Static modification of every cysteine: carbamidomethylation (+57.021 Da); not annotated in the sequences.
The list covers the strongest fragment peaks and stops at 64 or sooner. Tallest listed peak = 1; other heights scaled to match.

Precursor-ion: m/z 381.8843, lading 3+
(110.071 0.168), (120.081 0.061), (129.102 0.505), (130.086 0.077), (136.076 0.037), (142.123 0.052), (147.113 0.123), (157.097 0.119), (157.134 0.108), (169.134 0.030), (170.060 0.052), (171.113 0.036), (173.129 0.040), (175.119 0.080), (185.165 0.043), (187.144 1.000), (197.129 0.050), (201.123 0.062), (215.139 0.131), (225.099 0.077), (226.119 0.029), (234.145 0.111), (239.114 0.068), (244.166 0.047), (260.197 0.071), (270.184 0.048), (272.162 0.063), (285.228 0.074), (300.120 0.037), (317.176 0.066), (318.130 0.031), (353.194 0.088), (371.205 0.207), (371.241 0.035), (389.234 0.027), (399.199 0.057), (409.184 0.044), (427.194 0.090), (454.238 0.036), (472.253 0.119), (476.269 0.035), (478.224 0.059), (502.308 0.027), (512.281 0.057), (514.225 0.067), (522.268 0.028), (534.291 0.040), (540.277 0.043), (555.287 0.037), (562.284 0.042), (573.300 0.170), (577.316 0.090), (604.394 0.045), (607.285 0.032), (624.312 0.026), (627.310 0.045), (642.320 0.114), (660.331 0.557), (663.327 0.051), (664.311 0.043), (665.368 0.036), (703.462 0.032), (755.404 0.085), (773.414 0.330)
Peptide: TLGVLSTTHSK
Match confidence: secure, 99%
Mods: none
Elemental formula: C49H86N14O17
Mass error: +1.3 ppm
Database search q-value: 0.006
Residues the ladder does not order: T1-L2
Fragment ions: y1 at 147.113, y2 at 234.145, y3 at 371.205, y4 at 472.253, y5 at 573.300, y6 at 660.331, y7 at 773.414, b2 at 215.139, b3 at 272.162, y1-18 at 129.102, y1-17 at 130.086, y3-18 at 353.194, y4-18 at 454.238, y5-18 at 555.287, y6-18 at 642.320, y7-18 at 755.404, b2-18 at 197.129, a2 at 187.144, a3 at 244.166, internal GV at 157.097, internal LG at 171.113, internal LS-28 at 173.129, internal LS at 201.123, internal HS at 225.099, internal TH at 239.114, internal STTH at 427.194, immonium H at 110.071

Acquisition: Conditions of this sample: organism: Cuerna striata; material: spermatostyles (pooled from several males); extract: SDS-PAGE gel slice, in-gel tryptic digest; fraction: gel slice 3. Enzyme: trypsin. MS/MS acquired on Orbitrap Fusion Lumos.